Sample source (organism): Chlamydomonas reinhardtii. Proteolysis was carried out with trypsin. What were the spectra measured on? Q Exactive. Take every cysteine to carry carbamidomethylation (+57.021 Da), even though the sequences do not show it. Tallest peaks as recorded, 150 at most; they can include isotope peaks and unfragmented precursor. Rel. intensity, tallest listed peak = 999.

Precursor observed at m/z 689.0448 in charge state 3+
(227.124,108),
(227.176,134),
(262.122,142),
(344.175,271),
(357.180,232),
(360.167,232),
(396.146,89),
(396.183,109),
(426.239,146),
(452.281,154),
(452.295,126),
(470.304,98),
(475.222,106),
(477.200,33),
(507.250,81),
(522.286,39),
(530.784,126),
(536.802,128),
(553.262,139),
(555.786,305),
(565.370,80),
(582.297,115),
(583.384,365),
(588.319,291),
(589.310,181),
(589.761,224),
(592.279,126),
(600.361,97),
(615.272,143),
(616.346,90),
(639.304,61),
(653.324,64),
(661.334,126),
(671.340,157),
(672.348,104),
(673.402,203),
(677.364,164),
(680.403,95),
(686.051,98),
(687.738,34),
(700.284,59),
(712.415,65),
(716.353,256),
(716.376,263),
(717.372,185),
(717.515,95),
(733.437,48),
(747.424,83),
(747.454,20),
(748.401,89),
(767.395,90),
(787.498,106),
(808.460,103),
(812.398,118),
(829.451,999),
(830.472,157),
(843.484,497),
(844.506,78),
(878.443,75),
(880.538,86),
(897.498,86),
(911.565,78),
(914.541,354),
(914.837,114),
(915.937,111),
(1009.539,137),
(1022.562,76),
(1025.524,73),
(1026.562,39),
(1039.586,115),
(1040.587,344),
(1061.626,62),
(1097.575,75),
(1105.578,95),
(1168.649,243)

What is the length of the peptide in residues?
The peptide is 19 residues long.

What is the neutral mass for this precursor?
2064.113 Da, from (m/z − 1.00728) × 3.

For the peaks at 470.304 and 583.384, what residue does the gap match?
Here the gap is 113.080, a match for leucine or isoleucine (L/I) with its residue mass of 113.084.

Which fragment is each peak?
227.176 -> b_2 | 357.180 -> internal IEN | 452.281 -> b_5-18 | 470.304 -> b_5 | 475.222 -> y_4 | 565.370 -> b_6-18 | 583.384 -> b_6 | 588.319 -> y_5 | 677.364 -> y_12^2 | 680.403 -> internal PILQID | 712.415 -> b_7 | 716.376 -> y_6 | 808.460 -> b_8-18 | 829.451 -> y_7 | 897.498 -> b_9 | 1009.539 -> b_10-17 | 1022.562 -> y_9-17 | 1026.562 -> b_10 | 1039.586 -> y_9 | 1105.578 -> b_11-18 | 1168.649 -> y_10

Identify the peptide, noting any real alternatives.
IIAATIENAQ[Deamidated]PILQIDNAR 0.85; alternatively IIAATIENAQPILQIDNAR with an M+1 precursor 0.05
The 1 Da shift has two readings: isotope or deamidation.

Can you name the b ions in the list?
b2, b5, b6, b7, b9 and b10.

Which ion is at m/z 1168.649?
The ion at m/z 1168.649 is y_10, corresponding to the last 10 residues (QPILQIDNAR), charge 1+.

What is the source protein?
Keratin, type I cytoskeletal 16 (KRT16, P08779, Homo sapiens), residues 178 to 196.